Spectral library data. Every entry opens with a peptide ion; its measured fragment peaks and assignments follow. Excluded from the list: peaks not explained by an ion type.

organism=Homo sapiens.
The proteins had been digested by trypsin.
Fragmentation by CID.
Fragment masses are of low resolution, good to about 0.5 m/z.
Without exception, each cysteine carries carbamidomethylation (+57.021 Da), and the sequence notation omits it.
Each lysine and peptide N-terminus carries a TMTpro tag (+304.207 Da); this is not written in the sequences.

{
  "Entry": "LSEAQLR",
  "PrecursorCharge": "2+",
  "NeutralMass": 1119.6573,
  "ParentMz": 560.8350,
  "msms": [[175.13,13,"y1"],[271.17,7,"y2-NH3"],[390.30,13,"a1"],[418.27,36,"b1"],[470.28,18,"y4-NH3"],[487.29,100,"y4"],[488.26,11,"y4 M+1"],[505.36,16,"b2"],[551.78,74,"prec-H2O++"],[606.29,7,"a3"],[616.28,17,"y5 or b3-H2O"],[634.38,97,"b3"],[635.40,10,"b3 M+1"],[703.41,48,"y6"],[704.34,10,"y6 M+1"],[705.42,26,"b4"],[816.50,10,"b5-NH3"],[833.47,66,"b5"],[834.42,11,"b5 M+1"],[946.61,31,"b6"],[947.55,11,"b6 M+1"]]
}
Est. probability: 0.99

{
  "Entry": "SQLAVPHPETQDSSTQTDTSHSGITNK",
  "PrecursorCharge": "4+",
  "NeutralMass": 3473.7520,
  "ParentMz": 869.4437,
  "msms": [[451.31,28,"y1"],[520.28,11,"b2"],[565.24,12,"y2 or y13+++"],[632.39,20,"b9++"],[666.36,51,"y3"],[704.41,49,"b4"],[803.54,100,"b5"],[804.49,54,"b5 M+1"],[813.73,15,"y20+++"],[836.50,24,"y5"],[848.42,20,"b13++"],[851.53,76,"b21+++"],[923.55,36,"y6"],[934.36,13,"y15++"],[1037.57,28,"b7"],[1106.97,35,"y18++"],[1113.97,14,"b18++"],[1199.02,11,"b20-H2O++"],[1219.51,45,"y20++"],[1336.66,12,"y22++"]]
}
Est. probability: 0.99

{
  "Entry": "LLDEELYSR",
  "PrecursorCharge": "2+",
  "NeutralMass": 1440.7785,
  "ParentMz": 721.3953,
  "msms": [[390.30,12,"a1"],[418.31,27,"b1"],[531.31,14,"b2"],[538.31,48,"y4"],[646.41,92,"b3"],[647.35,18,"b3 M+1"],[667.36,28,"y5"],[712.34,34,"prec-H2O++"],[775.44,29,"b4"],[796.40,100,"y6"],[797.40,24,"y6 M+1"],[904.48,48,"b5"],[911.49,18,"y7"],[1017.56,27,"b6"],[1024.53,38,"y8"],[1025.51,12,"y8 M+1"],[1180.64,16,"b7"],[1181.59,8,"b7 M+1"],[1267.65,9,"b8"]]
}
Est. probability: 0.99

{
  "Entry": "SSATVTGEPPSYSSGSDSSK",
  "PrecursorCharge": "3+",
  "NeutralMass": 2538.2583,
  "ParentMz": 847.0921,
  "msms": [[451.30,13,"y1"],[532.28,4,"b3-H2O"],[538.38,8,"y2"],[625.39,6,"y3"],[651.39,4,"b4"],[740.40,5,"y4"],[743.36,10,"y12-NH3++ or y12-H2O++"],[750.49,13,"b5"],[752.36,97,"y12++"],[819.49,10,"b14-H2O++"],[827.40,6,"y5"],[884.44,4,"y6"],[895.41,4,"y15++"],[971.49,4,"y7"],[1037.56,100,"b8"],[1038.55,57,"b8 M+1"],[1058.51,8,"y8"],[1059.58,6,"y8 M+1"],[1502.70,5,"y12"]]
}
Est. probability: 0.99